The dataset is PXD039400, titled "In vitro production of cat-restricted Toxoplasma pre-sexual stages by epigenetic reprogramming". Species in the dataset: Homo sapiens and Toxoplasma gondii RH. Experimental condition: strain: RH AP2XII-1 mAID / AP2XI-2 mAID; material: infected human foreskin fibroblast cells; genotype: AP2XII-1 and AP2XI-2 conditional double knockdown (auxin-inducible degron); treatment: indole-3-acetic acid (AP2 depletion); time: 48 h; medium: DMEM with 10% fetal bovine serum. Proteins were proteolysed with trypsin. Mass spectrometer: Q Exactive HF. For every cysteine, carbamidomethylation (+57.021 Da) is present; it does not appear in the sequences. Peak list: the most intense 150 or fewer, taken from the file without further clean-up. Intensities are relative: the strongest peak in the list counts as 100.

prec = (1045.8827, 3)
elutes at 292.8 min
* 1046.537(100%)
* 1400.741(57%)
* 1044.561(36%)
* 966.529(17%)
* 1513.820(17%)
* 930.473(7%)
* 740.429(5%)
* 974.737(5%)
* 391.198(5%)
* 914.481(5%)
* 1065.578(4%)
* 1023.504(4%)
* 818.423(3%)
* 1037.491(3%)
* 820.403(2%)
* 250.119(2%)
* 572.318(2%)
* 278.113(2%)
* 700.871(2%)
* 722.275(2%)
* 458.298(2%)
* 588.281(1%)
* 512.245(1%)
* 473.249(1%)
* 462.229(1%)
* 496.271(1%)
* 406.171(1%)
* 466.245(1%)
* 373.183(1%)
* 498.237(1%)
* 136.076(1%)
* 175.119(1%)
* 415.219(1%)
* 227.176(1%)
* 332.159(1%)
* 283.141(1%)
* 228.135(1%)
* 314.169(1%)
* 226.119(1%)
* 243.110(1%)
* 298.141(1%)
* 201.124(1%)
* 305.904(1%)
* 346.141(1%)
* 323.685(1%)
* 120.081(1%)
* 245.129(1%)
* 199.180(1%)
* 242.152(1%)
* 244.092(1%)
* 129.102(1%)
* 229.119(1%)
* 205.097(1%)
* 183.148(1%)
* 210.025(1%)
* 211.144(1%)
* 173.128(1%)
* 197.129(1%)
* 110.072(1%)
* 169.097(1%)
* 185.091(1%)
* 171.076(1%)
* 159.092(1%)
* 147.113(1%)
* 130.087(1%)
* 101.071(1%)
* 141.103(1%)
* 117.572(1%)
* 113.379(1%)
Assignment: NYLAELNQYVTVDVLPDEKLTQEVVSR
Confidence: 0.90
Other contenders: none
Formula: C139H223N35O47 | Share of listed intensity explained: 32% | Cleavages seen: 6 of 26 | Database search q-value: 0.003 | Taxon: Toxoplasma gondii | Order taken from the database: N1-Y2, E5-V14, P16-S26
What each peak is: y1 (175.119), y12 (1400.741), y12 2+ (700.871), y13 (1513.820), b2 (278.113), b3 (391.198), b4 (462.229), y2-NH3 (245.129), y8-NH3 (914.481), b3-H2O (373.183), a2 (250.119), internal-VT-CO (173.128), internal-LP-CO (183.148), internal-VT (201.124), internal-LP (211.144), internal-LN (228.135), internal-EV (229.119), internal-NQ (243.110), internal-LAE (314.169), internal-NQY (406.171), internal-VTVD (415.219), imm(Q) (101.071), imm(Y) (136.076)